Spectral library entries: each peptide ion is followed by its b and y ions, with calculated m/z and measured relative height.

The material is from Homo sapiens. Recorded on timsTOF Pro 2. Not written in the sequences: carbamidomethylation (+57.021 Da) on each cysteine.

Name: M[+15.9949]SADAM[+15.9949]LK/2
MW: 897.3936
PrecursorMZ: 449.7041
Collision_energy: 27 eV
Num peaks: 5
407.232 100 y3
478.269 74 y4
593.296 95 y5
664.333 84 y6
751.365 95 y7

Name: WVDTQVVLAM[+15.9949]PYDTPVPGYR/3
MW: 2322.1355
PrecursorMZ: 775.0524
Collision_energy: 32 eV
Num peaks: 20
492.257 41 y4
582.788 100 y10 2+
630.288 36 b5
656.306 79 y11 2+
688.378 48 y6
729.357 38 b6
748.366 30 y13 2+
789.425 60 y7
797.900 59 y14 2+
828.425 50 b7
847.435 37 y15 2+
904.452 25 y8
941.509 46 b8
961.988 34 y17 2+
1012.546 37 b9
1067.516 34 y9
1159.582 35 b10
1164.568 39 y10
1382.641 37 y12
1534.725 34 b13

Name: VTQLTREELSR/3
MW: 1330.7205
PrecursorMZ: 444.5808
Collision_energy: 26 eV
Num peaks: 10
375.235 29 y3
395.214 27 y6 2+
445.738 60 y7 2+
502.280 48 y8 2+
504.278 6 y4
566.309 100 y9 2+
616.833 63 y10 2+
633.320 26 y5
789.421 29 y6
957.500 8 b8

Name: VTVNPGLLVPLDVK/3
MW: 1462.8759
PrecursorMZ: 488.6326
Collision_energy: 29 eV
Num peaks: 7
414.235 63 b4
474.292 9 y4
571.345 100 y5
632.387 63 y12 2+
670.413 50 y6
783.497 35 y7
1050.656 48 y10

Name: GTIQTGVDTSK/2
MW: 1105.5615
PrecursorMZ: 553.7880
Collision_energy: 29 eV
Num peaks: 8
335.193 25 y3
400.219 47 b4
450.219 47 y4
606.309 28 y6
707.357 100 y7
772.384 17 b8
835.416 91 y8
948.500 24 y9

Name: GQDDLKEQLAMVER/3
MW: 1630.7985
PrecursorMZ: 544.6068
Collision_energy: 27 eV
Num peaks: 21
403.230 53 y3
416.141 33 b4
457.714 52 b8 2+
514.256 33 b9 2+
534.270 46 y4
549.775 45 b10 2+
552.298 27 y9 2+
605.308 100 y5
608.840 30 y10 2+
615.295 4 b11 2+
666.353 34 y11 2+
718.392 58 y6
723.867 67 y12 2+
729.351 15 b13 2+
786.363 24 b7
846.450 22 y7
914.421 26 b8
975.493 5 y8
1027.505 28 b9
1103.588 9 y9
1216.672 15 y10

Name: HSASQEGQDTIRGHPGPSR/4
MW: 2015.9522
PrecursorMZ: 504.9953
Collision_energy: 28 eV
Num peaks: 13
359.204 100 y3
416.225 99 y4
511.226 66 b5
513.278 54 y5
539.299 91 y10 2+
596.813 73 y11 2+
640.269 35 b6
660.842 59 y12 2+
689.353 95 y13 2+
697.290 72 b7
707.358 56 y7
752.848 94 b14 2+
753.874 65 y14 2+